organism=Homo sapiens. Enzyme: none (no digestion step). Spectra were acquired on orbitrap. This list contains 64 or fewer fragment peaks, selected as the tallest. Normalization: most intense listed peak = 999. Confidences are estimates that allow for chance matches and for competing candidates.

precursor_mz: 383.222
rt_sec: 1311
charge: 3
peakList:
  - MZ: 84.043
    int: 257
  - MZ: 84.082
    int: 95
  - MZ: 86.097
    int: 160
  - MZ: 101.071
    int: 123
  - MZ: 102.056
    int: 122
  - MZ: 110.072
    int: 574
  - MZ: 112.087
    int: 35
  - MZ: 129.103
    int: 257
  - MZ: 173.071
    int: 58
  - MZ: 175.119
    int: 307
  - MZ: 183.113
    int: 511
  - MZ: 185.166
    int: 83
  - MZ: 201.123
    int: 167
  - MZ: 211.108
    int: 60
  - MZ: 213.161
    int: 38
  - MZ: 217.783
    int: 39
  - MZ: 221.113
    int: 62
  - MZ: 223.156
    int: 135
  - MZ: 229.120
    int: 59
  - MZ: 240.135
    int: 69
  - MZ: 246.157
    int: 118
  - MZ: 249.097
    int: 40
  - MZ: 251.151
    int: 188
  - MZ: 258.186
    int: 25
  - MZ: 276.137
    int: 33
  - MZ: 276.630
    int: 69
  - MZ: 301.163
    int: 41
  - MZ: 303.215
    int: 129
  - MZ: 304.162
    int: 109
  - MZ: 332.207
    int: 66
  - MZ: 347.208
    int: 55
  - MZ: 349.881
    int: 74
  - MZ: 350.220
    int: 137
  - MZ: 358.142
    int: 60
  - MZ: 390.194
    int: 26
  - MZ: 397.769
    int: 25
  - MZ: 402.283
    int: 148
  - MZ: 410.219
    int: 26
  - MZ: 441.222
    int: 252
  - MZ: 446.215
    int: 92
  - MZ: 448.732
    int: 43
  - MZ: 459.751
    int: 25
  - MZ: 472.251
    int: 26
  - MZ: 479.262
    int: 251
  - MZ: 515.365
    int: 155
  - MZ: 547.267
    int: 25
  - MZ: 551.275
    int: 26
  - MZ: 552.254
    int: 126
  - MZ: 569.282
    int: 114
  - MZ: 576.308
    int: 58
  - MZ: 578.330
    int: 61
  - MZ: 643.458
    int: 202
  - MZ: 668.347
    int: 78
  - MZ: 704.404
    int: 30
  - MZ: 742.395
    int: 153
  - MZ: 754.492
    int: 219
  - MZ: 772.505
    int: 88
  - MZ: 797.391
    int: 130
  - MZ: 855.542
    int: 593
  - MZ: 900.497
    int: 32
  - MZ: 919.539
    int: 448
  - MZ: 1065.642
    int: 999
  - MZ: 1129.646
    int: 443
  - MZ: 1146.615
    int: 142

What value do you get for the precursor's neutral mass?
1146.644 Da, i.e. (m/z − 1.00728) × 3.

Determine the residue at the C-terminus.
R, arginine.

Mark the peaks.
y1 (175.119), y2 (303.215), y3 (402.283), y4 (515.365), y4++ (258.186), y5 (643.458), y6 (772.505), y7 (919.539), b2 (229.120), y6-H2O (754.492), y7-CH4SO (855.542), b2-H2O (211.108), b3-H2O (358.142), a1 (102.056), a2 (201.123), imm. E-H2O (84.043), imm. K-NH3 (84.082), imm. L/I (86.097), imm. R-NH3 (112.087)

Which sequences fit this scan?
{"EVM(ox)EKLVKR": "99%"}
Probable co-eluting peptide: HLVEVQHER, charge 3, m/z 382.87; its peaks: b2 (251.151), y2 (304.162), b3 (350.220), y3 (441.222), b4 (479.262), y4 (569.282), b5 (578.330), y5 (668.347), y6 (797.391)